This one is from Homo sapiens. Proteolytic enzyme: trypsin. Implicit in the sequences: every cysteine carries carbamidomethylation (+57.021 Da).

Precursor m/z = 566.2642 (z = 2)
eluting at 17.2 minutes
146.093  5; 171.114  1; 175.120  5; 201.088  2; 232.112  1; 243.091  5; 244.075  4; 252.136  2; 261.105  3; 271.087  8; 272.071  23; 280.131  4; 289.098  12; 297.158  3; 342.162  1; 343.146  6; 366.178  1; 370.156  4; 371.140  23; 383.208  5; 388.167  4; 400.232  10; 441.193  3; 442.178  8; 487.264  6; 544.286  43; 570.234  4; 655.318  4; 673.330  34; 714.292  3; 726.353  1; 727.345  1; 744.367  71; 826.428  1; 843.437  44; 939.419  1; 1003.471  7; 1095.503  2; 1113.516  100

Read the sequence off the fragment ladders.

With m/z 566.2642 and charge 2+, the precursor has a neutral mass of 1130.514 Da.

Stepping through the y ions from the C-terminus, beginning from water plus a proton (19.018):
y1 175.120: +156.102 = R
y3 400.232: +225.112 = a gap (could be P + Q, in either order)
y4 487.264: +87.032 = S
y5 544.286: +57.022 = G
y6 673.330: +129.044 = E
y7 744.367: +71.037 = A
y8 843.437: +99.070 = V
y9 1003.471: +160.034 = C(+57.02)
Last y ion to whole peptide (MH+): 128.05 = Q

b series, read from the N-terminus, beginning at a proton (1.007):
b2 289.098: +288.091 = a gap (could be C(+57.02) + Q, in either order)
b3 388.167: +99.069 = V

Partial sequence: QCVAEGS<225.112>R.

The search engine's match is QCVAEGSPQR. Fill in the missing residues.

225.112 = PQ (calculated 225.111)
Whole peptide: calculated 1130.514 Da, measured 1130.514.

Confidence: 99%
Assigned peaks:
171.11  int. VA
175.12  y1+
201.09  int. AE
261.11  a2+
271.09  b2-H2O+
272.07  b2-NH3+
289.10  b2+
370.16  b3-H2O+
371.14  b3-NH3+
383.21  y3-NH3+
388.17  b3+
400.23  y3+
441.19  b4-H2O+
442.18  b4-NH3+
487.26  y4+
544.29  y5+
570.23  b5-H2O+
655.32  y6-H2O+
673.33  y6+
714.29  b7-H2O+
726.35  y7-H2O+
727.35  y7-NH3+
744.37  y7+
843.44  y8+
1003.47  y9+